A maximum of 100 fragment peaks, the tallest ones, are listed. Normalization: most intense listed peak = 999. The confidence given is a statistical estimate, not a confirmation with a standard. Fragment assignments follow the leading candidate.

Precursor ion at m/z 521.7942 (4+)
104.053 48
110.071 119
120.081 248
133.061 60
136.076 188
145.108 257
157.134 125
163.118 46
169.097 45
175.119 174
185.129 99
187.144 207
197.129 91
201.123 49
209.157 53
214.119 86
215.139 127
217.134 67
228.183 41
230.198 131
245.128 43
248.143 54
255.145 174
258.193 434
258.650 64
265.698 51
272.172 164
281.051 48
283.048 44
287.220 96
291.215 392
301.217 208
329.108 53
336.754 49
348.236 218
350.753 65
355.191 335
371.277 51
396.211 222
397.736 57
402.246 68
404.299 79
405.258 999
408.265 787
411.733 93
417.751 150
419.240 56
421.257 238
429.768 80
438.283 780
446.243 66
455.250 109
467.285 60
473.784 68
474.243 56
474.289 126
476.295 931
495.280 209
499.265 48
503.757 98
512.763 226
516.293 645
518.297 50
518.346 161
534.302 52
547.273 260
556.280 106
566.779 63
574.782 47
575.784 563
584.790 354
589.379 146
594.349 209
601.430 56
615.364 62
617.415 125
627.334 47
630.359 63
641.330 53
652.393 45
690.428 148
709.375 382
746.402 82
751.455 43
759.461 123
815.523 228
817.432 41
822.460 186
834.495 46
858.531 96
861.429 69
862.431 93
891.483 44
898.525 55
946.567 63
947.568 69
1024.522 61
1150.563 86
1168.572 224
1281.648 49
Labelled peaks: y1 +K[+144.1021] = 291.215 | y2 +G = 348.236 | y3 +G = 405.258 | y4 +A = 476.295 | y5 +I = 589.379 | y6 +T = 690.428 | b2 +[+144.1021]-NH = 396.211 | b3 +V = 495.280 | b3++ = 248.143 | b4 +V = 594.349 | b5 +D = 709.375 | b5++ = 355.191 | b6 +I = 822.460 | b6++ = 411.733 | b7++ +S = 455.250 | b8 +D = 1024.522 | b8++ = 512.763 | b9++ +S = 556.280 | b10 +G = 1168.572 | b10++ = 584.790 | b11 +L = 1281.648 | b11++ = 641.330 | b7-H2O = 891.483 | b7-H2O++ = 446.243 | b8-H2O++ = 503.757 | b9-H2O++ = 547.273 | b10-H2O = 1150.563 | b10-H2O++ = 575.784 | a3 = 467.285 | internal-IA-CO = 157.134 | internal-IA = 185.129 | internal-IT-CO = 187.144 | internal-IT-H2O = 197.129 | internal-IS = 201.123 | internal-IT = 215.139 | immonium H = 110.071 | intact tag = 145.108
Call: [+144.1021]-NHVVDISDSGLITIAGGK[+144.1021], high, 99%
PTMs: an iTRAQ 4-plex tag on the N-terminus and an iTRAQ 4-plex tag on K18 | Elemental formula: C85[13C]6H154N24[15N]2O29 | Mass error: -1.9 ppm | Bonds covered: 16 of 17 | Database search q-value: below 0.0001 | Taxon: Mus musculus | Observed mass: 2083.148 Da

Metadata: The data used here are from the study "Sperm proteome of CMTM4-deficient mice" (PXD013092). Sample from Mus musculus. Enzyme: trypsin. The experiment used Q Exactive as its mass spectrometer.